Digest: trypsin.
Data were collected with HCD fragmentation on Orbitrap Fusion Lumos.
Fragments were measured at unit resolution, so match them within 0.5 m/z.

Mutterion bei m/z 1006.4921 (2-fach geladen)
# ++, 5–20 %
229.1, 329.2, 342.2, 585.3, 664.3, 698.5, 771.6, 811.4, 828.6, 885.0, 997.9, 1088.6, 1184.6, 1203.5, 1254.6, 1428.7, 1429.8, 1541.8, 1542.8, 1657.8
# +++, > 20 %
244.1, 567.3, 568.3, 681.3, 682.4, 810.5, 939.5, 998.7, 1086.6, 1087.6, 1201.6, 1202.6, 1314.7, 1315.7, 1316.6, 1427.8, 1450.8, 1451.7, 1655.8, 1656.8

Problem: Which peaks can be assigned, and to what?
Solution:
1314.7 → y11
1315.7 → y11 M+1
1201.6 → y10
567.3 → y5
1086.6 → y9
1087.6 → y9 M+1
682.4 → y6
1656.8 → y14 M+1
1427.8 → y12
1655.8 → y14
810.5 → y7
244.1 → b3
939.5 → y8
681.3 → b7-NH3
1541.8 → y13
828.6 → y14(2+)
885.0 → y15(2+)
585.3 → b6
1542.8 → y13 M+1
811.4 → b8
698.5 → b7
329.2 → a4
229.1 → y2-NH3
771.6 → y13(2+)
664.3 → y6-H2O
1184.6 → b11-H2O or y10-NH3

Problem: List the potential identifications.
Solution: GADINNILDFEKDYASAR
Confidence in the match: near certain, 99%

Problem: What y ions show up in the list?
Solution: y5, y6, y7, y8, y9, y10, y11, y12, y13, y14 and y15.

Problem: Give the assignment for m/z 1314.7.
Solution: You are looking at y11 at m/z 1314.7, which corresponds to the last 11 residues (LDFEKDYASAR), charge 1+.

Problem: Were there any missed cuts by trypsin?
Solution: Missed after K12; count 1.